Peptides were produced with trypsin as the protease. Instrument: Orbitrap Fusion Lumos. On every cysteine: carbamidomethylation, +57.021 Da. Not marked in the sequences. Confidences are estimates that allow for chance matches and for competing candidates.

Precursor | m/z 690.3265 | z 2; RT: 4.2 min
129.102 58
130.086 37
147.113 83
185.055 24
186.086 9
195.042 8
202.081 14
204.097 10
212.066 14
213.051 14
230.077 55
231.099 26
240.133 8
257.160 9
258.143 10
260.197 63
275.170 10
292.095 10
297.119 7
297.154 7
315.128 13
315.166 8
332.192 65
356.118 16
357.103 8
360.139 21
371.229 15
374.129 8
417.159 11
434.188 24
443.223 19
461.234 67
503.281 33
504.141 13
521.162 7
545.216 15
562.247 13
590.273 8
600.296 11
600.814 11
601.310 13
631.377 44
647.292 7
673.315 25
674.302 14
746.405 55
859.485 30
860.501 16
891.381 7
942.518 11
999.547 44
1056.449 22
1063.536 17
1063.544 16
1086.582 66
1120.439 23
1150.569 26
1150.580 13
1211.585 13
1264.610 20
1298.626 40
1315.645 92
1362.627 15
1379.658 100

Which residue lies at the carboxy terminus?
Lysine, symbol K.

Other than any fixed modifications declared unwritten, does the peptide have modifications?
Yes. Mods: oxidation on M5.

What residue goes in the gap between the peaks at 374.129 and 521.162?
That is a gap of 147.033, so it matches methionine (M) with oxidation (residue mass 147.035).

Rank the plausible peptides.
DNSGM(ox)IDKNELK (prob. 99%)

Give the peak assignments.
  147.113 y1
  260.197 y2
  503.281 y4
  631.377 y5
  746.405 y6
  859.485 y7
  1063.544 y9
  1150.580 y10
  1264.610 y11
  230.077 b2
  374.129 b4
  521.162 b5
  129.102 y1-H2O
  130.086 y1-NH3
  371.229 y3-H2O
  942.518 y8-CH4SO
  999.547 y9-CH4SO
  1086.582 y10-CH4SO
  212.066 b2-H2O
  213.051 b2-NH3
  356.118 b4-H2O
  357.103 b4-NH3
  504.141 b5-NH3
  202.081 a2
  292.095 internal SGM(ox)